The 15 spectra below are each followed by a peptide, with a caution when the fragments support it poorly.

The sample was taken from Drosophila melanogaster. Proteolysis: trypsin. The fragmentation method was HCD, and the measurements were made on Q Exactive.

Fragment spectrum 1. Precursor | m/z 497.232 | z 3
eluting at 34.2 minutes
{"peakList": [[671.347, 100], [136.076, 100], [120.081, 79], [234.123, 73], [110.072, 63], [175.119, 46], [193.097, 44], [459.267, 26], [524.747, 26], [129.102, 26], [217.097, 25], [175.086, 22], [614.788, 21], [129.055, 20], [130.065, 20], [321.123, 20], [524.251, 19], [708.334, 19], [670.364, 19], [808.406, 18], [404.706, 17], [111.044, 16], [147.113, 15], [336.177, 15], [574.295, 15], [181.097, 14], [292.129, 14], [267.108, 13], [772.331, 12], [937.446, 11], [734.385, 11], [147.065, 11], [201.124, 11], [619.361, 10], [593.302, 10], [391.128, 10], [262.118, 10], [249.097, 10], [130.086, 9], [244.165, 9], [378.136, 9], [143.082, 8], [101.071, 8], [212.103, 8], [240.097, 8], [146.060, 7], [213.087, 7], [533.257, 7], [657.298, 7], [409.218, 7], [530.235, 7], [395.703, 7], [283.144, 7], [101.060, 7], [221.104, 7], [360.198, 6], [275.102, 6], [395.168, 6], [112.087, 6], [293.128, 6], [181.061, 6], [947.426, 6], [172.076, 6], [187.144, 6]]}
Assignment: NFYQEHPN(deam)VANR
Assignment confidence: 0.98
PTMs: deamidation on N8
Formula: C65H92N20O21
Theoretical neutral mass: 1488.6746 Da
Share of listed intensity explained: 60%
Protein match: ATP-dependent RNA helicase p62 (Rm62, P19109)
Organism: Drosophila melanogaster
Fragment ions:
175.119,y1
360.198,y3
459.267,y4
574.295,y5
671.347,y6
336.177,y6++
808.406,y7
404.706,y7++
937.446,y8
533.257,y9++
614.788,y10++
262.118,b2
524.251,y9-H2O++
524.747,y9-NH3++
234.123,a2
213.087,internal-PN(deam)
249.097,internal-EH-H2O
267.108,internal-EH
292.129,internal-YQ
395.168,internal-QEH
101.071,immonium Q
110.072,immonium H
112.087,immonium R-NH3
120.081,immonium F
136.076,immonium Y

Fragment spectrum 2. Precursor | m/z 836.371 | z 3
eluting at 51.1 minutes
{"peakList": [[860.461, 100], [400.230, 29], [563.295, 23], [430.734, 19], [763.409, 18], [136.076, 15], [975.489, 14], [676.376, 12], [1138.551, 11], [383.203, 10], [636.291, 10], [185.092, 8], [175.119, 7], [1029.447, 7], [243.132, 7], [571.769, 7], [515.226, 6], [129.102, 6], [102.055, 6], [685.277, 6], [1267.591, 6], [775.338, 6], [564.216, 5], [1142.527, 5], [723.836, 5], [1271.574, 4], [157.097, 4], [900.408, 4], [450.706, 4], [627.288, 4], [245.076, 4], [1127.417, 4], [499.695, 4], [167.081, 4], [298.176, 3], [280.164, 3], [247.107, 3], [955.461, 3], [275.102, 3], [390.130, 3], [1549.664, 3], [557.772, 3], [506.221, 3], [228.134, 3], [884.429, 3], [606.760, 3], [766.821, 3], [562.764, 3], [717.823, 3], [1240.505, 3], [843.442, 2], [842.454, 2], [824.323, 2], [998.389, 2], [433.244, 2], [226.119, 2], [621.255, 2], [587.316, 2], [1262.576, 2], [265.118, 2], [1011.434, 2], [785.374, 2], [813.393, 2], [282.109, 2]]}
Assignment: KKESNS(ph)EDELEYDPSLYPQR
Assignment confidence: 0.85
Not ruled out: KKES(ph)NSEDELEYDPSLYPQR - 0.15
PTMs: phosphorylation on S6
Formula: C104H160N27O43P
Theoretical neutral mass: 2506.0901 Da
Share of listed intensity explained: 88%
Fragment ions (first sequence):
175.119,y1
400.230,y3
563.295,y4
676.376,y5
763.409,y6
860.461,y7
430.734,y7++
975.489,y8
1138.551,y9
1267.591,y10
129.102,b2++
587.316,b5
998.389,b8
499.695,b8++
1127.417,b9
564.216,b9++
1240.505,b10
685.277,b11++
824.323,b13++
383.203,y3-NH3
842.454,y7-H2O
843.442,y7-NH3
228.134,b4-H2O++
785.374,b7-H3PO4
900.408,b8-H3PO4
450.706,b8-H3PO4++
1029.447,b9-H3PO4
515.226,b9-H3PO4++
1142.527,b10-H3PO4
571.769,b10-H3PO4++
1271.574,b11-H3PO4
636.291,b11-H3PO4++
717.823,b12-H3PO4++
1549.664,b13-H3PO4
775.338,b13-H3PO4++
157.097,internal-PS-CO
167.081,internal-PS-H2O
185.092,internal-PS
226.119,internal-PQ
243.132,internal-EL
245.076,internal-ED
280.164,internal-PSL-H2O
298.176,internal-PSL
102.055,immonium E
136.076,immonium Y

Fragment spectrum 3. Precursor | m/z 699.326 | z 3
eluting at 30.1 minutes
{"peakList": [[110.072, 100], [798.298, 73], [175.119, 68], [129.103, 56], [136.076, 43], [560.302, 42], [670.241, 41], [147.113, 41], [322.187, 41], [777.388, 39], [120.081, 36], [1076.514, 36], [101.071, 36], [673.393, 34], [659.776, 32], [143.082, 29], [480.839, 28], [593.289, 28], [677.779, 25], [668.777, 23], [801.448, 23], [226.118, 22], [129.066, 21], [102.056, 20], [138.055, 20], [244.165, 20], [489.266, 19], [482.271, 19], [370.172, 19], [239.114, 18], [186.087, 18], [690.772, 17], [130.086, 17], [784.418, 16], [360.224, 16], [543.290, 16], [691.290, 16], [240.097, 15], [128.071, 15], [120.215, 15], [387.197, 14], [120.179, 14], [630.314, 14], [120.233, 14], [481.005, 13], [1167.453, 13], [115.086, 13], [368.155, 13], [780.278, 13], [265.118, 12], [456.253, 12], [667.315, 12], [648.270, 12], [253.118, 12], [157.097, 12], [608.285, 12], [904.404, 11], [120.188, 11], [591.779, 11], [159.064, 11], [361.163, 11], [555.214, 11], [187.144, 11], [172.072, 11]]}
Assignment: SN(deam)NHTDQPSGQQQLAENVK
Assignment confidence: 0.55
Not ruled out: SNN(deam)HTDQPSGQQQLAENVK - 0.40
Protein match: Fragile X messenger ribonucleoprotein 1 homolog (Fmr1, Q9NFU0)
Organism: Drosophila melanogaster
Fragment ions (first sequence):
147.113,y1
360.224,y3
489.266,y4
560.302,y5
673.393,y6
801.448,y7
555.214,b5
670.241,b6
798.298,b7
1167.453,b11
648.270,b12++
129.103,y1-H2O
130.086,y1-NH3
784.418,y7-NH3
456.253,y8-H2O++
780.278,b7-H2O
370.172,internal-QPSG
101.071,immonium Q
102.056,immonium E
110.072,immonium H

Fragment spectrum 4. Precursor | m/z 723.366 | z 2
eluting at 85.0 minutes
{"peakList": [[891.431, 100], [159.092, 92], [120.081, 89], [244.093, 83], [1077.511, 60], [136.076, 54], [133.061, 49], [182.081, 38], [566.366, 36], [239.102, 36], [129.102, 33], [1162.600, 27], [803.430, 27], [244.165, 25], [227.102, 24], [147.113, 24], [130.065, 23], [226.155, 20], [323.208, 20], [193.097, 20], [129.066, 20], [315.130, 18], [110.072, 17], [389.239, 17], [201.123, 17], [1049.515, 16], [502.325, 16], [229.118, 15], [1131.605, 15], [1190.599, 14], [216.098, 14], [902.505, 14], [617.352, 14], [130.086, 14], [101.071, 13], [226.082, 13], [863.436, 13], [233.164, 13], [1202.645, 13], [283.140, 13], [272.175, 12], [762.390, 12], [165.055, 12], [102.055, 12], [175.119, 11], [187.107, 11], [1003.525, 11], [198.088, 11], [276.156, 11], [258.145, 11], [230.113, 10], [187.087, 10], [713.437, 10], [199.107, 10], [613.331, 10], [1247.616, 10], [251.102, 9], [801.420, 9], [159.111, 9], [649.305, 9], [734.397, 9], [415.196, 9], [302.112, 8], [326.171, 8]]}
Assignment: N(deam)QATQVWDILEK
Assignment confidence: 0.80
Not ruled out: NQ(deam)ATQVWDILEK - 0.15
Fragment ions (first sequence):
147.113,y1
276.156,y2
389.239,y3
502.325,y4
617.352,y5
803.430,y6
902.505,y7
1131.605,y9
1202.645,y10
244.093,b2
315.130,b3
129.102,y1-H2O
130.086,y1-NH3
258.145,y2-H2O
226.082,b2-H2O
216.098,a2
415.196,internal-WDI
101.071,immonium Q
102.055,immonium E
159.092,immonium W

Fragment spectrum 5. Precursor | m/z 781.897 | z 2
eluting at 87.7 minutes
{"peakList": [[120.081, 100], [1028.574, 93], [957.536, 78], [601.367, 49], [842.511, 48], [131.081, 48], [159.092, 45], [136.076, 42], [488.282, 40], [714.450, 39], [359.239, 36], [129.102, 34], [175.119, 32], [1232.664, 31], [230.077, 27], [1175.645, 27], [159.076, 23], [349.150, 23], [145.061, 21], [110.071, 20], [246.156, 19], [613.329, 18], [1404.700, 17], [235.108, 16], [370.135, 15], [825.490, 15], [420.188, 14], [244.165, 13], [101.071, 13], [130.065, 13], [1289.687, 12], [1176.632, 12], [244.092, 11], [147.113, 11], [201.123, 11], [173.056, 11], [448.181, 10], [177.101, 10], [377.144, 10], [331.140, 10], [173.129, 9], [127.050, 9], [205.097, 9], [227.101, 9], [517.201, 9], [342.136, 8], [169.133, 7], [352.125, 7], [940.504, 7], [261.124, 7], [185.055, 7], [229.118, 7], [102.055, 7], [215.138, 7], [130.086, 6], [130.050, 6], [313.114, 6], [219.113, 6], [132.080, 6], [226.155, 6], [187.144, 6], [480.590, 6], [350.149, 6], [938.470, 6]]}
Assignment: SAN(deam)GGFADQLLELAR
Assignment confidence: 0.99
PTMs: deamidation on N3
Formula: C67H107N19O24
Theoretical neutral mass: 1561.7736 Da
Share of listed intensity explained: 68%
Protein match: Nucleolar MIF4G domain-containing protein 1 homolog (CG9004, Q9W020)
Organism: Drosophila melanogaster
Fragment ions:
175.119,y1
246.156,y2
359.239,y3
488.282,y4
601.367,y5
714.450,y6
842.511,y7
957.536,y8
1028.574,y9
1175.645,y10
1232.664,y11
1289.687,y12
1404.700,y13
159.076,b2
825.490,y7-NH3
940.504,y8-NH3
313.114,b4-H2O
370.135,b5-H2O
517.201,b6-H2O
131.081,a2
145.061,internal-N(deam)G-CO
173.056,internal-N(deam)G
177.101,internal-GF-CO
205.097,internal-GF
219.113,internal-FA
230.077,internal-N(deam)GG
244.092,internal-DQ
377.144,internal-N(deam)GGF
101.071,immonium Q
102.055,immonium E
120.081,immonium F

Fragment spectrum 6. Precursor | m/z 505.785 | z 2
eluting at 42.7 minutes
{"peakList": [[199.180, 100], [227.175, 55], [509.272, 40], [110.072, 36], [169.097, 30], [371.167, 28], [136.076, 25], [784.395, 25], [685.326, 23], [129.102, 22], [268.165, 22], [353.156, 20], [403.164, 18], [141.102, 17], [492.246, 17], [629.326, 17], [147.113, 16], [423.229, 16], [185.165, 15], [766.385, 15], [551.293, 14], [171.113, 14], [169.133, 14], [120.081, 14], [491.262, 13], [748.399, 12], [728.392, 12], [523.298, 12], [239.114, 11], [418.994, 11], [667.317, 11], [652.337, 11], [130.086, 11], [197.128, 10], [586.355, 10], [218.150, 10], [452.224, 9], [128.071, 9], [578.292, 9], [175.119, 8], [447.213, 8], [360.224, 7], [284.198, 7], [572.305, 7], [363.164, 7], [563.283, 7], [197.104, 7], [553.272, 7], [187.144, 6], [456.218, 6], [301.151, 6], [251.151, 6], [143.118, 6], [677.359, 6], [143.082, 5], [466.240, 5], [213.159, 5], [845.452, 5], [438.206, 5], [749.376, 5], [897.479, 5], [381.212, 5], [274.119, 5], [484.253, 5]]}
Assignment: LLVSNLHTN
Assignment confidence: 0.99
PTMs: none
Formula: C44H75N13O14
Theoretical neutral mass: 1009.5556 Da
Share of listed intensity explained: 37%
Fragment ions:
371.167,y3
484.253,y4
685.326,y6
784.395,y7
897.479,y8
227.175,b2
353.156,y3-H2O
466.240,y4-H2O
667.317,y6-H2O
766.385,y7-H2O
199.180,a2
301.151,internal-VSN
452.224,internal-SNLH
110.072,immonium H

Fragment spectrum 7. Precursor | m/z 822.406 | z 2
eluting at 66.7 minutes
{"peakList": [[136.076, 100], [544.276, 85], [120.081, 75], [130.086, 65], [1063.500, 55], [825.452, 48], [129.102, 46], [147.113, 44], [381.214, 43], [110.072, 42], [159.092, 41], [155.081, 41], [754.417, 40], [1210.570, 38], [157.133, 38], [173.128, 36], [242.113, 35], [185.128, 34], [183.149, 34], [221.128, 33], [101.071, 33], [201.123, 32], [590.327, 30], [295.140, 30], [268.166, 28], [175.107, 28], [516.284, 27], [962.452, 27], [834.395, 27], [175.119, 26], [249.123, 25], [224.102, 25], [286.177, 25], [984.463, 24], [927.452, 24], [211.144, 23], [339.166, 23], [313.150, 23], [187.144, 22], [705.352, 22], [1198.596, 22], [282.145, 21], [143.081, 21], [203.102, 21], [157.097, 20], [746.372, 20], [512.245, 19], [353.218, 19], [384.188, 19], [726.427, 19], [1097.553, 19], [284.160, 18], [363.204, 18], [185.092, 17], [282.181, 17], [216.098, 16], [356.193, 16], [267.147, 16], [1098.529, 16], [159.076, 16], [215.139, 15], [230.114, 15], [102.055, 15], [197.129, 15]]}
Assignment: AITFFTQEDTSNLR isolated at M+1
Assignment confidence: 0.99
PTMs: none
Formula: C72H111N19O25
Theoretical neutral mass: 1641.7999 Da
Share of listed intensity explained: 25%
Fragment ions:
175.119,y1
590.327,y5
705.352,y6
834.395,y7
962.452,y8
1063.500,y9
1210.570,y10
185.128,b2
286.177,b3
268.166,b3-H2O
157.133,a2
101.071,immonium Q
102.055,immonium E
120.081,immonium F

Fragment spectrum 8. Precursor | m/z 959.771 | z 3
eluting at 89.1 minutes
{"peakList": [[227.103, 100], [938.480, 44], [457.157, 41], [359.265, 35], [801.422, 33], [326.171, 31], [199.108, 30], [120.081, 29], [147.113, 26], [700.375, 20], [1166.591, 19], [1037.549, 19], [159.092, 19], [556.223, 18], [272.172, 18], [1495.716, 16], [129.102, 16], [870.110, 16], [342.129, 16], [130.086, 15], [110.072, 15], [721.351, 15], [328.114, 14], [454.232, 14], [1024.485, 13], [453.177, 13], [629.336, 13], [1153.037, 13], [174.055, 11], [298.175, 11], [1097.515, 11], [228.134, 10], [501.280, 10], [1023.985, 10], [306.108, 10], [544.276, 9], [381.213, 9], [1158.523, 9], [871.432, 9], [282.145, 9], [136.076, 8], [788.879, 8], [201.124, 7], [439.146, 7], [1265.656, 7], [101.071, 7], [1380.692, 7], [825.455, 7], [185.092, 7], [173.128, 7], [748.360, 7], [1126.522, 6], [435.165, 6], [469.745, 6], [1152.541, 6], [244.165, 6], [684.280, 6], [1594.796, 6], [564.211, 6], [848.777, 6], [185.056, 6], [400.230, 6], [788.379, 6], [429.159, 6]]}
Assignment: DDPEVQFSW(diox)FVDDVEVHTAQTQPR
Assignment confidence: 0.85
PTMs: dioxidation on W9
Formula: C126H181N33O45
Theoretical neutral mass: 2876.2889 Da
Share of listed intensity explained: 72%
Fragment ions:
272.172,y2
400.230,y3
501.280,y4
629.336,y5
700.375,y6
801.422,y7
938.480,y8
469.745,y8++
1037.549,y9
1166.591,y10
1265.656,y11
1380.692,y12
1495.716,y13
748.360,y13++
1594.796,y14
871.432,y15++
1023.985,y17++
1097.515,y18++
328.114,b3
457.157,b4
556.223,b5
684.280,b6
1152.541,y19-H2O++
1153.037,y19-NH3++
439.146,b4-H2O
429.159,a4
199.108,internal-PE-CO
227.103,internal-PE
228.134,internal-VQ
306.108,internal-SW(diox)
326.171,internal-PEV
342.129,internal-DPE
435.165,internal-FSW(diox)-H2O
453.177,internal-FSW(diox)
454.232,internal-PEVQ
101.071,immonium Q
110.072,immonium H
120.081,immonium F
159.092,immonium W
1024.485,y17++ isotope

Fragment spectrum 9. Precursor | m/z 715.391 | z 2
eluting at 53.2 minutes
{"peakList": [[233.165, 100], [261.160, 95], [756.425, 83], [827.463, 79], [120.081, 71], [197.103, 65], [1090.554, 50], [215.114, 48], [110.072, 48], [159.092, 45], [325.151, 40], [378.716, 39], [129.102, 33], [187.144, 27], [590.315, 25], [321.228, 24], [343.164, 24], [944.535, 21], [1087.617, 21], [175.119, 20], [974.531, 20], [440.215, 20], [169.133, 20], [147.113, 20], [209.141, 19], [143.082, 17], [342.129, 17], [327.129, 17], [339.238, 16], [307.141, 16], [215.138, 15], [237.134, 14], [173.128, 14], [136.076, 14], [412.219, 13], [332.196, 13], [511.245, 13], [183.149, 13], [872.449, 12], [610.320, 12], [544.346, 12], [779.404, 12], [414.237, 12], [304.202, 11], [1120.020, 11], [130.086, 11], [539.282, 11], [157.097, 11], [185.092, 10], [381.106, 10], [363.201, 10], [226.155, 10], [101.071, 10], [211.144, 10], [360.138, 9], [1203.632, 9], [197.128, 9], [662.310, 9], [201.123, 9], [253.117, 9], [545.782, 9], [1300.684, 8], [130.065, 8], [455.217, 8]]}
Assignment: KPLPVDFESIQR isolated at M+1
Assignment confidence: 0.60
Fragment ions:
175.119,y1
779.404,y6
1090.554,y9
545.782,y9++
1203.632,y10
1300.684,y11
226.155,b2
339.238,b3
321.228,b3-H2O
101.071,immonium Q
120.081,immonium F

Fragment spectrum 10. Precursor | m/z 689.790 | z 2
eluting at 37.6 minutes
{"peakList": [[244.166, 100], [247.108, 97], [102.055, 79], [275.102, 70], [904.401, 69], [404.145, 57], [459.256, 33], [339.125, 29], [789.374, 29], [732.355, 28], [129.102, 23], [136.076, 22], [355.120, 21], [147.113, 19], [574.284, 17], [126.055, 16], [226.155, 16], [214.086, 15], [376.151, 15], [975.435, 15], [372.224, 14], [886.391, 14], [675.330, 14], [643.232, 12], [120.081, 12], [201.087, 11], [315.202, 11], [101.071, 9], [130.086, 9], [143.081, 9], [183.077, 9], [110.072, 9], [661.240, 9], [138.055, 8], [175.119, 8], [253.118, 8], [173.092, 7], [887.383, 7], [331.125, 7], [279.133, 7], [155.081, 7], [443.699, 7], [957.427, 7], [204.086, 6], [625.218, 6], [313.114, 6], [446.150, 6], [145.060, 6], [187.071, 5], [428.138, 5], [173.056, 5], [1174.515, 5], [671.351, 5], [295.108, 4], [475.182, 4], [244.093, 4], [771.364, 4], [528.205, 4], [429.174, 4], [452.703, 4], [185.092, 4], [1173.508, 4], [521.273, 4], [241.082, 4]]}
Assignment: EYEAN(-nh3)GGTDSGAPK
Assignment confidence: 0.75
Fragment ions:
147.113,y1
244.166,y2
315.202,y3
372.224,y4
459.256,y5
574.284,y6
675.330,y7
732.355,y8
789.374,y9
886.391,y10
443.699,y10++
957.427,y11
129.102,y1-H2O
130.086,y1-NH3
226.155,y2-H2O
771.364,y9-H2O
275.102,b2-H2O
404.145,b3-H2O
475.182,b4-H2O
102.055,a1
145.060,internal-SG
173.092,internal-EA-CO
183.077,internal-EA-H2O
201.087,internal-EA
313.114,internal-N(-nh3)GGT
331.125,internal-GGTD
136.076,immonium Y

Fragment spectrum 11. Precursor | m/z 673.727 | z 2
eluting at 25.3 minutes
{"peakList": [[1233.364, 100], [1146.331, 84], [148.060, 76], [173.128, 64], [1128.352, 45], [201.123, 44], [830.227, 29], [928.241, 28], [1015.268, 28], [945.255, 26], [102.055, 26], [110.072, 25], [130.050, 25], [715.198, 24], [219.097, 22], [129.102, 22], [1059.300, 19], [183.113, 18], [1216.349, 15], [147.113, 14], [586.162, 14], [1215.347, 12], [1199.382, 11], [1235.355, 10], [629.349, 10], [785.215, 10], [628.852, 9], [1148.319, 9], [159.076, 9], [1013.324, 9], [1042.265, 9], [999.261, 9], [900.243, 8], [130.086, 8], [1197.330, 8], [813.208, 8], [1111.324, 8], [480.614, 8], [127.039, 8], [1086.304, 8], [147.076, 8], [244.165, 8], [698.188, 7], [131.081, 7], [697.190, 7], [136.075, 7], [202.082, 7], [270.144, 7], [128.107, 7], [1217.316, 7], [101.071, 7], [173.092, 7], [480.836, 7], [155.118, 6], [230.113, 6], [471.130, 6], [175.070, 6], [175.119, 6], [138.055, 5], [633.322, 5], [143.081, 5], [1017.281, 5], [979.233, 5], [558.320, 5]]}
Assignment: ISSNDDEDDDAE and a sodium ion in place of a proton (+21.982 Da), position not fixed by the fragments
Assignment confidence: 0.90
Protein match: Large ribosomal subunit protein eL22 (RpL22, P50887)
Organism: Drosophila melanogaster
Fragment ions:
148.060,y1
219.097,y2
471.130,y4
586.162,y5
715.198,y6
830.227,y7
945.255,y8
1059.300,y9
1146.331,y10
1233.364,y11
201.123,b2
1128.352,b10
130.050,y1-H2O
697.190,y6-H2O
1042.265,y9-NH3
1215.347,y11-H2O
183.113,b2-H2O
270.144,b3-H2O
1111.324,b10-NH3
173.128,a2
147.076,internal-SS-CO
175.070,internal-SS
202.082,internal-SN
102.055,immonium E
1216.349,y11-H2O isotope

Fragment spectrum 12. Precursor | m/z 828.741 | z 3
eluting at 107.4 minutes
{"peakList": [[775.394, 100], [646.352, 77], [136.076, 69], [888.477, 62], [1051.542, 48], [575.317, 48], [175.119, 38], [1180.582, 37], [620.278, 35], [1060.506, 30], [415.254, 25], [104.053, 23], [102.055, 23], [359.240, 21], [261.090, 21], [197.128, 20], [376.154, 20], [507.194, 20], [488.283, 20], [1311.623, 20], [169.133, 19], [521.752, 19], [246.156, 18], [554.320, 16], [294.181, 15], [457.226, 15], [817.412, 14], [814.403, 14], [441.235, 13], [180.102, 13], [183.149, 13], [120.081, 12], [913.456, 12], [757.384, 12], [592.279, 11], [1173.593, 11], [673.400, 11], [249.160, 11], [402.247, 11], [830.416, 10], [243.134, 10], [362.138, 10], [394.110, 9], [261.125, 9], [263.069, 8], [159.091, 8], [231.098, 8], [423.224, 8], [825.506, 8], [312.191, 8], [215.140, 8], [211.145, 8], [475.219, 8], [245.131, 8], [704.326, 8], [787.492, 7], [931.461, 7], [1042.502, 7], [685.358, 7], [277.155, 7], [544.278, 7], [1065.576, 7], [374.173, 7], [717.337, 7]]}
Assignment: LM(ox)DMLPLTELMEYLEASEIAR
Assignment confidence: 0.90
Not ruled out: LMDM(ox)LPLTELMEYLEASEIAR - 0.10
PTMs: oxidation on M2
Formula: C108H178N24O36S3
Theoretical neutral mass: 2483.1998 Da
Share of listed intensity explained: 82%
Protein match: LD11307p (Dmel\CG8545, A1Z909)
Organism: Drosophila melanogaster
Fragment ions (first sequence):
175.119,y1
246.156,y2
359.240,y3
488.283,y4
575.317,y5
646.352,y6
775.394,y7
888.477,y8
1051.542,y9
1180.582,y10
1311.623,y11
261.125,b2
376.154,b3
507.194,b4
620.278,b5
717.337,b6
830.416,b7
931.461,b8
1060.506,b9
1173.593,b10
757.384,y7-H2O
197.128,b2-CH4SO
913.456,b8-H2O
1042.502,b9-H2O
592.279,a5
183.149,internal-LP-CO
211.145,internal-LP
215.140,internal-LT
231.098,internal-TE
243.134,internal-EL
245.131,internal-ML
249.160,internal-YL-CO
261.090,internal-ME
263.069,internal-M(ox)D
277.155,internal-YL
294.181,internal-PLT-H2O
312.191,internal-PLT
374.173,internal-ELM
394.110,internal-M(ox)DM
441.235,internal-PLTE
475.219,internal-TELM
554.320,internal-PLTEL
685.358,internal-PLTELM
102.055,immonium E
104.053,immonium M
136.076,immonium Y

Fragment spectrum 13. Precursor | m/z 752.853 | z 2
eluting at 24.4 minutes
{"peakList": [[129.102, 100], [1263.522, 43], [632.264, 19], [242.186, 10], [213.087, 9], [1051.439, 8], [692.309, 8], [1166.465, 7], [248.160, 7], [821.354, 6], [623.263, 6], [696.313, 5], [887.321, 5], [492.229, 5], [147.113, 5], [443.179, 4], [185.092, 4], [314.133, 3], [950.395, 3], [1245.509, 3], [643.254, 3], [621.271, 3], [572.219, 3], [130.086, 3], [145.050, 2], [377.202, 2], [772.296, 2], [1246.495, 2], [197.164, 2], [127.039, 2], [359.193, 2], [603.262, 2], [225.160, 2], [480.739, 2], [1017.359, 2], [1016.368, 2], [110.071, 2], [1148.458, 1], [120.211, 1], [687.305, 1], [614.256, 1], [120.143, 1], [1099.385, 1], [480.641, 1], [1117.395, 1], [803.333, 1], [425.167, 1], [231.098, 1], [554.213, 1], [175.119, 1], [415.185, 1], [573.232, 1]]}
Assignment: LKPDTEEAEDETK
Assignment confidence: 0.99
PTMs: none
Formula: C62H101N15O28
Theoretical neutral mass: 1503.6940 Da
Share of listed intensity explained: 89%
Fragment ions:
147.113,y1
248.160,y2
377.202,y3
492.229,y4
621.271,y5
692.309,y6
821.354,y7
950.395,y8
1051.439,y9
1166.465,y10
1263.522,y11
632.264,y11++
696.313,y12++
242.186,b2
129.102,y1-H2O
130.086,y1-NH3
359.193,y3-H2O
603.262,y5-H2O
803.333,y7-H2O
1148.458,y10-H2O
1245.509,y11-H2O
1246.495,y11-NH3
623.263,y11-H2O++
687.305,y12-H2O++
225.160,b2-NH3
185.092,internal-PD-CO
213.087,internal-PD
231.098,internal-TE
314.133,internal-PDT
443.179,internal-PDTE
572.219,internal-PDTEE
643.254,internal-PDTEEA

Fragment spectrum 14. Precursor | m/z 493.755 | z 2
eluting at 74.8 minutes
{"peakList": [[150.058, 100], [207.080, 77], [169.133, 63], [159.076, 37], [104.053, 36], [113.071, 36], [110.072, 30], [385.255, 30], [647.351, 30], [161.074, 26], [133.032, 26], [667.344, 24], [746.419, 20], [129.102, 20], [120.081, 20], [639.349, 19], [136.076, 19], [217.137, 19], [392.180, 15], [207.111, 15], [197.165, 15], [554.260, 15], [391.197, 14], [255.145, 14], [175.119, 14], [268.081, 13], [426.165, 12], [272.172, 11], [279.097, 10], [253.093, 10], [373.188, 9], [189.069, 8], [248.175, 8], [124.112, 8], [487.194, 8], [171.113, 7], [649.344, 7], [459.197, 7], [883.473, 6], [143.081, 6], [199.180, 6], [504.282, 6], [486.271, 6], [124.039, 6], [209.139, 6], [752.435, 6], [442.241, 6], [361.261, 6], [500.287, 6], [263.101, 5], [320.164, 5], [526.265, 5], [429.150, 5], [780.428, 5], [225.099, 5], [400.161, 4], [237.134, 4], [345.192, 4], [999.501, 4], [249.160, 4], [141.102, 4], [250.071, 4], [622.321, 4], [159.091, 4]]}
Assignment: KFDYLLGM
Assignment confidence: 0.99
PTMs: none
Formula: C47H71N9O12S
Theoretical neutral mass: 985.4943 Da
Share of listed intensity explained: 40%
Protein match: DNA topoisomerase 2 (Top2, P15348)
Organism: Drosophila melanogaster
Fragment ions:
150.058,y1
207.080,y2
320.164,y3
391.197,b3
554.260,b4
667.344,b5
780.428,b6
189.069,y2-H2O
373.188,b3-H2O
248.175,a2
526.265,a4
639.349,a5
752.435,a6
392.180,internal-DYL
426.165,internal-FDY
104.053,immonium M
120.081,immonium F
136.076,immonium Y

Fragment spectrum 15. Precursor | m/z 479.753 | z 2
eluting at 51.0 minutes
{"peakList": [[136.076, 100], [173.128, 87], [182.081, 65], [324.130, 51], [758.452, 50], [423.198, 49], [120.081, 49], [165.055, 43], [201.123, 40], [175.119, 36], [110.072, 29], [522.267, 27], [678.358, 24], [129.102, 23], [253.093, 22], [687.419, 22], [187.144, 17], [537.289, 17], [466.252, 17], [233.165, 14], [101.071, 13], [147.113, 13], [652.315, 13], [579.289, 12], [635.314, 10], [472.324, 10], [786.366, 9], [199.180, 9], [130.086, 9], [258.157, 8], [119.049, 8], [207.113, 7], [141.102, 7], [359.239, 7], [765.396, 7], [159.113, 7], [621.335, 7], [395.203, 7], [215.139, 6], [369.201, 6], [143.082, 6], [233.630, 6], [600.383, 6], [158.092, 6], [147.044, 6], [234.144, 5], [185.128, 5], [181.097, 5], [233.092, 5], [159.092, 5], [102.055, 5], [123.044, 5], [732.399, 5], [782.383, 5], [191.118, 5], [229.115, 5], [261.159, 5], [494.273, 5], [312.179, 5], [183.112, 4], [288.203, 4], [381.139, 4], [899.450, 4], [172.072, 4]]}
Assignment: DHAVVVGVY
Assignment confidence: 0.99
PTMs: none
Formula: C44H67N11O13
Theoretical neutral mass: 957.4920 Da
Share of listed intensity explained: 36%
Protein match: rRNA 2'-O-methyltransferase fibrillarin (Fib, Q9W1V3)
Organism: Drosophila melanogaster
Fragment ions:
182.081,y1
253.093,b2
324.130,b3
423.198,b4
522.267,b5
621.335,b6
678.358,b7
395.203,a4
494.273,a5
110.072,immonium H
136.076,immonium Y